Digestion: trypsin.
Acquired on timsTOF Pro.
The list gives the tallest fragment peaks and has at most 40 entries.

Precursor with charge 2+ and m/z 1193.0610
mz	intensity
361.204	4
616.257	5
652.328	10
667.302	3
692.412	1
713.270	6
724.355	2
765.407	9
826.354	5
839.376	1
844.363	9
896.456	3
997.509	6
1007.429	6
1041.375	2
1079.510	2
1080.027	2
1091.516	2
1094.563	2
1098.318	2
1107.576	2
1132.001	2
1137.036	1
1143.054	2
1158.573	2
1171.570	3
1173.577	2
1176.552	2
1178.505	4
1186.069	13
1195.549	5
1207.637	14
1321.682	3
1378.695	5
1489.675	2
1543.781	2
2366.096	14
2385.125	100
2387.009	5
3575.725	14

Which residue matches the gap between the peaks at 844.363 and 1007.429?
Taking the difference yields 163.066, in agreement with tyrosine (Y), residue mass 163.063.

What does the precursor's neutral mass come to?
Subtract 1.00728 from the m/z and multiply the result by 2: 2384.107 Da.

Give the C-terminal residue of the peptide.
That is lysine (K).

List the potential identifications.
EVDTGNDIYGNPITMIQYDVK
Confidence: 99%

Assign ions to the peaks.
361.204 [y(3)], 652.328 [y(5)], 765.407 [y(6)], 896.456 [y(7)], 997.509 [y(8)], 1207.637 [y(10)], 1321.682 [y(11)], 1378.695 [y(12)], 616.257 [b(6)], 844.363 [b(8)], 1007.429 [b(9)], 1178.505 [b(11)], 1489.675 [b(14)], 713.270 [b(7)-H2O], 826.354 [b(8)-H2O], 2385.125 [prec]